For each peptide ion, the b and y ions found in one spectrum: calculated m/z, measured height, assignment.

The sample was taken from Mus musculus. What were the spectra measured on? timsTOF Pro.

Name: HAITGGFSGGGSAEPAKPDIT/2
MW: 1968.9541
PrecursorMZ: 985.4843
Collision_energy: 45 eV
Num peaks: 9
423.235 61 b4
445.229 100 y4
573.324 12 y5
684.346 82 b7
741.414 42 y7
771.378 34 b8
870.457 98 y8
885.421 66 b10
1100.512 45 b13

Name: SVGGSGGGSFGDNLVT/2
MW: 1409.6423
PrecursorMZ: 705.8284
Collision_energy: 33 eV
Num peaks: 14
301.151 64 b4
388.183 72 b5
445.204 100 b6
502.226 28 b7
561.288 48 y5
618.309 51 y6
646.279 70 b9
765.378 61 y7
793.348 28 b10
909.431 25 y9
965.396 45 b12
966.453 55 y10
1023.474 24 y11
1079.439 36 b13

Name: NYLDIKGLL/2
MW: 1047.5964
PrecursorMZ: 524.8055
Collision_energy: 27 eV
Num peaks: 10
391.198 100 b3
430.302 44 y4
506.225 51 b4
543.386 72 y5
619.309 44 b5
658.413 86 y6
747.404 69 b6
771.497 72 y7
917.509 55 b8
934.561 66 y8